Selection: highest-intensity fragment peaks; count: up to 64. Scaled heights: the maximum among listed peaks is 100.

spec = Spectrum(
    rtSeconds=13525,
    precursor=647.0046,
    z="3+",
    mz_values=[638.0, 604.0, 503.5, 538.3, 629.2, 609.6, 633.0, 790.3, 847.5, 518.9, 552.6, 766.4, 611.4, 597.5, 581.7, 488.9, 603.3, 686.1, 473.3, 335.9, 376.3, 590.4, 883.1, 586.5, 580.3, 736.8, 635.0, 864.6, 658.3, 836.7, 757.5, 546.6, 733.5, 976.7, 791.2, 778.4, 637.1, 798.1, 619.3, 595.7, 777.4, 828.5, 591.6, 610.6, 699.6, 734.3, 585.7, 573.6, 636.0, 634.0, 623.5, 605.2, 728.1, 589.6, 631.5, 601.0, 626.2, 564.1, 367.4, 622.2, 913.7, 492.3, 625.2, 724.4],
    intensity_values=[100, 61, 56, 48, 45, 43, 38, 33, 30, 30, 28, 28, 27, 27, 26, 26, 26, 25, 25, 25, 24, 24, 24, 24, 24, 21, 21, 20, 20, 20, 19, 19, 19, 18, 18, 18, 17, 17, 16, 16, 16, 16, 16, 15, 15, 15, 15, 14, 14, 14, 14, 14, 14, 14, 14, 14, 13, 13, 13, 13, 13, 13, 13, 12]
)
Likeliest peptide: [TMT6plex]-FDEILEVSDGIM[Oxidation]VAR
P(correct): 0.90
Mass error: -2.7 ppm
Bonds covered: 5 of 14
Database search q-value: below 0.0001
Measured neutral mass: 1937.992 Da
Peaks accounted for: y4 or b2 at 492.3, b7²⁺ at 538.3, b3-H2O or y11²⁺ at 603.3, y13²⁺ or b11²⁺ at 724.4, y7 at 777.4, b12²⁺ at 798.1, b5 or b13²⁺ at 847.5, y8 at 864.6, b14²⁺ at 883.1, b6 at 976.7

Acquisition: Source organism: Rattus norvegicus. The sample: strain: Han Wistar (RjHan:WI); time: 12 weeks on diet; diet: CDAA and CSAA animals mixed in one TMT plex. The peptides come from proteins digested with trypsin. Instrument: Orbitrap Fusion Lumos (fragmentation by CID). MS2 resolution: low (0.5 m/z tolerance).